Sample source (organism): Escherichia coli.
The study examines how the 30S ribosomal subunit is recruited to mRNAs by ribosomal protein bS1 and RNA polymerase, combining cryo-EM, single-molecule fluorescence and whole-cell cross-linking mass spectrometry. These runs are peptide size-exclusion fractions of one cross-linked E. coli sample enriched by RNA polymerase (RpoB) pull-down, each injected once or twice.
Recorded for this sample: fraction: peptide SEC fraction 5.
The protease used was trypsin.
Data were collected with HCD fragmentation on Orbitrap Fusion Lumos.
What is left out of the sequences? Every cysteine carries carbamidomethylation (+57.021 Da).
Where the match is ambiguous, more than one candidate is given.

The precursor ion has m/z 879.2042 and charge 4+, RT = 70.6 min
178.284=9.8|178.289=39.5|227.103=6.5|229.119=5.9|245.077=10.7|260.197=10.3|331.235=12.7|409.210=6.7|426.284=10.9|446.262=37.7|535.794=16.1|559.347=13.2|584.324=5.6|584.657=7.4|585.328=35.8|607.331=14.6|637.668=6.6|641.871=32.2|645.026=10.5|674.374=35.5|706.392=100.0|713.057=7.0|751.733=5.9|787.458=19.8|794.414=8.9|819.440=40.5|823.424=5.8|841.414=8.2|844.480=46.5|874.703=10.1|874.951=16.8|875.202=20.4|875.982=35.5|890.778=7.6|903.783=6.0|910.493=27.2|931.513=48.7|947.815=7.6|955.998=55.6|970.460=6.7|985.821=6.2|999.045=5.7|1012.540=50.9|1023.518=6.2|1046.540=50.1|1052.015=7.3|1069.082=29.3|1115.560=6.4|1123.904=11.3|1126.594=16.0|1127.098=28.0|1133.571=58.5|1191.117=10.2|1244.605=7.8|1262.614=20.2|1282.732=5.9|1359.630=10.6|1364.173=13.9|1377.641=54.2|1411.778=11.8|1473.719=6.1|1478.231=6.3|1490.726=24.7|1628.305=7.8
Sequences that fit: {"KRNDILQMAVLEPELCILDESDSGLDIDALK": 0.99}
Chemical formula: C150H253N39O53S2
Calculated mass: 3512.7742 Da
Precursor mass error: +3.8 ppm
Intensity explained: 85%
Species: Escherichia coli
Precursor neutral mass: 3512.788 Da
Assignments:
178.284=9.8 none|178.289=39.5 none|227.103=6.5 int. EP|229.119=5.9 int. DI|245.077=10.7 int. DE|260.197=10.3 y2+|331.235=12.7 y3+|409.210=6.7 none|426.284=10.9 none|446.262=37.7 y4+|535.794=16.1 b9++|559.347=13.2 y5+|584.324=5.6 b15+++|584.657=7.4 b15+++ isotope|585.328=35.8 b10++|607.331=14.6 none|637.668=6.6 b16+++|641.871=32.2 b11++|645.026=10.5 none|674.374=35.5 y6+|706.392=100.0 b12++|713.057=7.0 b18+++|751.733=5.9 none|787.458=19.8 y7+|794.414=8.9 b20+++|819.440=40.5 b14++|823.424=5.8 b21+++|841.414=8.2 none|844.480=46.5 y8+|874.703=10.1 prec-H2O++++|874.951=16.8 prec-NH3++++|875.202=20.4 prec-NH3++++ isotope|875.982=35.5 b15++|890.778=7.6 b23+++|903.783=6.0 none|910.493=27.2 none|931.513=48.7 y9+|947.815=7.6 none|955.998=55.6 b16++|970.460=6.7 none|985.821=6.2 b26+++|999.045=5.7 none|1012.540=50.9 b17++|1023.518=6.2 b27+++|1046.540=50.1 y10+|1052.015=7.3 y19++|1069.082=29.3 b18++|1115.560=6.4 y11-H2O+|1123.904=11.3 none|1126.594=16.0 b19++|1127.098=28.0 b19++ isotope|1133.571=58.5 y11+|1191.117=10.2 b20++|1244.605=7.8 y12-H2O+|1262.614=20.2 y12+|1282.732=5.9 b11+|1359.630=10.6 y13-H2O+|1364.173=13.9 b24++|1377.641=54.2 y13+|1411.778=11.8 b12+|1473.719=6.1 none|1478.231=6.3 b26++|1490.726=24.7 y14+|1628.305=7.8 none